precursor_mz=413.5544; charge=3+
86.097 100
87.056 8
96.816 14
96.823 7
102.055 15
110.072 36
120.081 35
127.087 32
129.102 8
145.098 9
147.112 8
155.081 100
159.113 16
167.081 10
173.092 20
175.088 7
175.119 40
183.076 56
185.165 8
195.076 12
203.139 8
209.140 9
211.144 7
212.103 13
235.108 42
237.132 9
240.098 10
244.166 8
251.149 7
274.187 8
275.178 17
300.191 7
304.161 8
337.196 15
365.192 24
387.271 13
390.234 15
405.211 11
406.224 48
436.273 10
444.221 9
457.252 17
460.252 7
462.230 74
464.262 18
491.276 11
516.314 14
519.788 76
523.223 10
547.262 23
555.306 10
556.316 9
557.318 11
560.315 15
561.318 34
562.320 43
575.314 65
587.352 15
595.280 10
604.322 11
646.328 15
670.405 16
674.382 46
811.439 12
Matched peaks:
86.097,imm L/I
102.055,a1
110.072,imm H
173.092,a2
175.119,y1
183.076,b2-H2O
209.140,int. HV-CO
237.132,int. HV
240.098,b3-H2O
251.149,int. LH
304.161,y2
365.192,int. GGLH
405.211,y3
406.224,y7 2+
444.221,y4-H2O
462.230,y4
491.276,y9 2+
519.788,y10 2+
547.262,b6-H2O
555.306,y11 2+
575.314,y5
646.328,b7-H2O
674.382,y6
811.439,y7
Peptide: EAGGLHVIGTER
Reliability: very strong, 99%
Formula: C52H87N17O18; Theoretical neutral mass: 1237.6415 Da; Intensity explained: 52%; Residues whose order the peaks leave open: G4-L5

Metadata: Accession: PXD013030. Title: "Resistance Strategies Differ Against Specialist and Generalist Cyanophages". Experimental condition: organism: Synechococcus; treatment: uninfected. The peptides come from proteins digested with trypsin. Run on Q Exactive, fragmented with HCD.